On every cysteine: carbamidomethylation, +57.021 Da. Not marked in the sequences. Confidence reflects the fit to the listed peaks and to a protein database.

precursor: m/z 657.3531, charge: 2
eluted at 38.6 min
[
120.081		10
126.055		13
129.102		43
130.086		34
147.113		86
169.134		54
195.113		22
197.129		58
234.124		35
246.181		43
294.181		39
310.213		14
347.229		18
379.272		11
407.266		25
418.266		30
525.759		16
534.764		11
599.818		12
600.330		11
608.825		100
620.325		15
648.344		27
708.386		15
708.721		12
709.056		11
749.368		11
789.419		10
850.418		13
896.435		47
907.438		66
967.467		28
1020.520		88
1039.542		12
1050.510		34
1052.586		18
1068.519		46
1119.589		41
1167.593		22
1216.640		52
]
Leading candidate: PPVLGTESDATVK
Confidence: 99%
Mods: none
Elemental formula: C57H96N14O21
Calculated mass: 1312.6874 Da
Intensity explained: 86%
Bonds covered: 11 of 12
Taxon: Homo sapiens
Observed mass: 1312.692 Da
Fragment ions:
129.102: y(1)-H2O
130.086: y(1)-NH3
147.113: y(1)
169.134: internal-PV-CO
195.113: b(2)
197.129: internal-PV
246.181: y(2)
294.181: b(3)
310.213: internal-PVL
347.229: y(3)
379.272: a(4)
407.266: b(4)
418.266: y(4)
599.818: y(12)-H2O^2
608.825: y(12)^2
620.325: y(6)
648.344: parent-H2O^2
749.368: y(7)
850.418: y(8)
896.435: b(9)
907.438: y(9)
967.467: b(10)
1020.520: y(10)
1050.510: b(11)-H2O
1068.519: b(11)
1119.589: y(11)
1167.593: b(12)
1216.640: y(12)

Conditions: The sample was taken from Homo sapiens. Fragmentation by HCD.